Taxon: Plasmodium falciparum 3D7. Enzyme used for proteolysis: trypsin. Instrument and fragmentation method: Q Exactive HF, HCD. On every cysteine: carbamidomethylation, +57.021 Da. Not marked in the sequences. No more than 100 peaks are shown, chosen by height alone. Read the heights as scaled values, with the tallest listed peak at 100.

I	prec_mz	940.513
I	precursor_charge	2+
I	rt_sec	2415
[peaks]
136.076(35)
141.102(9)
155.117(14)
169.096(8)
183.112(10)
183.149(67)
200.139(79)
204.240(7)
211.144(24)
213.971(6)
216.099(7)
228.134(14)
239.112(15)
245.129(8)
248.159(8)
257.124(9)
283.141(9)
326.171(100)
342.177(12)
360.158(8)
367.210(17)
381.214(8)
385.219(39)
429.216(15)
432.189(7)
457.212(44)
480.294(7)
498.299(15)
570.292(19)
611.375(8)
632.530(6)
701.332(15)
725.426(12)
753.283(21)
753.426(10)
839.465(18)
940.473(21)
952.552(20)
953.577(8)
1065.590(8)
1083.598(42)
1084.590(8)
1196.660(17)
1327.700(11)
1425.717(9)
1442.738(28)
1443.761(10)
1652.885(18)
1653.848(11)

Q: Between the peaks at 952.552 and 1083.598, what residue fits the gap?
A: The spacing of 131.046 matches methionine (M), whose residue mass is 131.040.

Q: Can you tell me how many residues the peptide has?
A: 16 amino acid residues.

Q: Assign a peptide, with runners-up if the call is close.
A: NIPIDMIMINNLIHTK 99%

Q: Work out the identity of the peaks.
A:
- int(IP-CO), 183.149
- a2+, 200.139
- int(IP), 211.144
- b2+, 228.134
- int(HT), 239.112
- int(MI), 245.129
- y2+, 248.159
- int(PID), 326.171
- int(INN), 342.177
- int(IDM), 360.158
- y3-H2O+, 367.210
- y3+, 385.219
- int(PIDM), 457.212
- y4-H2O+, 480.294
- y4+, 498.299
- int(PIDMI), 570.292
- y5+, 611.375
- int(PIDMIM), 701.332
- y6+, 725.426
- y7+, 839.465
- y8+, 952.552
- y9-H2O+, 1065.590
- y9+, 1083.598
- y10+, 1196.660
- y11+, 1327.700
- y12-NH3+, 1425.717
- y12+, 1442.738
- y14+, 1652.885

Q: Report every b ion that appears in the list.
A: b2.

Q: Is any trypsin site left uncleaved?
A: Count: 0.

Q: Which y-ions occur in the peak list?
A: y2, y3, y4, y5, y6, y7, y8, y9, y10, y11, y12 and y14.